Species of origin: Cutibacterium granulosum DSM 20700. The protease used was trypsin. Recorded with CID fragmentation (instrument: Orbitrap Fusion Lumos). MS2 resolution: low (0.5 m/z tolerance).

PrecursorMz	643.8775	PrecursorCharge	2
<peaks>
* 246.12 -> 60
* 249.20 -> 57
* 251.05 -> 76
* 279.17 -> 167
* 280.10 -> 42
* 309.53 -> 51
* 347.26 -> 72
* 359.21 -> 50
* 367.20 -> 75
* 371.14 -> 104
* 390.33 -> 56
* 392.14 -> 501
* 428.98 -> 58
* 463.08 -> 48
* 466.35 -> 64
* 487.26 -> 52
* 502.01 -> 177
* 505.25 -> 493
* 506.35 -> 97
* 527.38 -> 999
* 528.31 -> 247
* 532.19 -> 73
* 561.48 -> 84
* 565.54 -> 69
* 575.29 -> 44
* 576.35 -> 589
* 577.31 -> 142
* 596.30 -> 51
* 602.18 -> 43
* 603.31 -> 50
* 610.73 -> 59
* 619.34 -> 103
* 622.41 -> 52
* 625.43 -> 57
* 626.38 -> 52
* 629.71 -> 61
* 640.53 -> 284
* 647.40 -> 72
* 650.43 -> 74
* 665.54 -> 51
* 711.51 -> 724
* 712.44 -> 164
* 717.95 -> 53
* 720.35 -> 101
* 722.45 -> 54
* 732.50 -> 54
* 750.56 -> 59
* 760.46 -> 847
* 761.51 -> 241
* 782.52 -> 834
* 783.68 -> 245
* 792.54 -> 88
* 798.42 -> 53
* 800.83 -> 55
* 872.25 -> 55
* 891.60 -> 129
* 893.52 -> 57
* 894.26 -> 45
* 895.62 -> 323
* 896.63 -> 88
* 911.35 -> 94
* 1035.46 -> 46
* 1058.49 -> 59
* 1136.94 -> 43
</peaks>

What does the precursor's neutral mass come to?
Applying (m/z − 1.00728) × 2 yields 1285.740 Da.

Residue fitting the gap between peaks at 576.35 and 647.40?
They sit 71.05 apart, and that matches alanine (A) (residue mass 71.04).

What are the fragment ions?
| m/z | ion |
|---|---|
| 246.12 | y2 |
| 359.21 | y3 |
| 527.38 | y5 |
| 640.53 | y6 |
| 711.51 | y7 |
| 782.52 | y8 |
| 895.62 | y9 |
| 279.17 | b2 |
| 392.14 | b3 |
| 505.25 | b4 |
| 576.35 | b5 |
| 647.40 | b6 |
| 760.46 | b7 |
| 622.41 | y6-H2O |
| 487.26 | b4-H2O |
| 732.50 | a7 |
| 506.35 | b4 M+1 |
| 528.31 | y5 M+1 |
| 577.31 | b5 M+1 |
| 712.44 | y7 M+1 |
| 761.51 | b7 M+1 |
| 783.68 | y8 M+1 |
| 896.63 | y9 M+1 |

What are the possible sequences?
DYLLAAIPALAR
Est. probability: 99%

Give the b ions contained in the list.
b2, b3, b4, b5, b6 and b7.

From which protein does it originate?
Demethylmenaquinone methyltransferase (menG, U1FBH9), residues 206 to 217.